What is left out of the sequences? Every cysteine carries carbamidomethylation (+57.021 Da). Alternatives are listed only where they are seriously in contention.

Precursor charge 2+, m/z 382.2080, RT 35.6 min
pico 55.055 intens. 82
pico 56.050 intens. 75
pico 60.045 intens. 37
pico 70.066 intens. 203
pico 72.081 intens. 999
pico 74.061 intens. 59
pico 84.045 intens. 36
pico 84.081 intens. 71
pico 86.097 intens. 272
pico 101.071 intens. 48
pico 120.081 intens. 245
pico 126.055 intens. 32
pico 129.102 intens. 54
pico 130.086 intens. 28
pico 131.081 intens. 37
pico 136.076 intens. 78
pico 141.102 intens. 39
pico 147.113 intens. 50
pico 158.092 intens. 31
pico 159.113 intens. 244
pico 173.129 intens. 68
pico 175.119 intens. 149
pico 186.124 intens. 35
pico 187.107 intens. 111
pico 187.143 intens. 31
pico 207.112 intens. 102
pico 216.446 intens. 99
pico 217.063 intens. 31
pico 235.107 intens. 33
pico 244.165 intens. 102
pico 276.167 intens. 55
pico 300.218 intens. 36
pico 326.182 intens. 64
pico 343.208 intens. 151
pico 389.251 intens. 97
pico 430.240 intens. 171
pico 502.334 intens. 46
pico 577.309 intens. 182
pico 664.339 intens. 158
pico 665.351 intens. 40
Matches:
1) VSFSPAR - 0.99
Matched intensity: 64%
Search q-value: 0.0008
Interpreted peaks:
pico 55.055 intens. 82 "n/a"
pico 56.050 intens. 75 "n/a"
pico 60.045 intens. 37 "immonium S"
pico 70.066 intens. 203 "immonium P"
pico 72.081 intens. 999 "immonium V"
pico 74.061 intens. 59 "n/a"
pico 84.045 intens. 36 "n/a"
pico 84.081 intens. 71 "n/a"
pico 86.097 intens. 272 "n/a"
pico 101.071 intens. 48 "n/a"
pico 120.081 intens. 245 "immonium F"
pico 126.055 intens. 32 "n/a"
pico 129.102 intens. 54 "n/a"
pico 130.086 intens. 28 "n/a"
pico 131.081 intens. 37 "n/a"
pico 136.076 intens. 78 "n/a"
pico 141.102 intens. 39 "n/a"
pico 147.113 intens. 50 "n/a"
pico 158.092 intens. 31 "y1-NH3"
pico 159.113 intens. 244 "a2"
pico 173.129 intens. 68 "n/a"
pico 175.119 intens. 149 "y1"
pico 186.124 intens. 35 "n/a"
pico 187.107 intens. 111 "b2"
pico 187.143 intens. 31 "n/a"
pico 207.112 intens. 102 "y4-NH3++"
pico 216.446 intens. 99 "n/a"
pico 217.063 intens. 31 "n/a"
pico 235.107 intens. 33 "internal-SF"
pico 244.165 intens. 102 "n/a"
pico 276.167 intens. 55 "n/a"
pico 300.218 intens. 36 "n/a"
pico 326.182 intens. 64 "y3-NH3"
pico 343.208 intens. 151 "y3"
pico 389.251 intens. 97 "n/a"
pico 430.240 intens. 171 "y4"
pico 502.334 intens. 46 "n/a"
pico 577.309 intens. 182 "y5"
pico 664.339 intens. 158 "y6"
pico 665.351 intens. 40 "n/a"

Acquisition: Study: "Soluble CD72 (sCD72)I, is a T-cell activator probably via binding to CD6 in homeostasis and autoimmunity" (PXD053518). Origin (species): Homo sapiens. Conditions of this sample: material: activated CD4+ T cells; clinical group: healthy; extract: anti-V5 immunoprecipitation, in-gel tryptic digest. Cleavage enzyme: trypsin. The peptide ions were fragmented by HCD; the mass spectrometer was Q Exactive HF.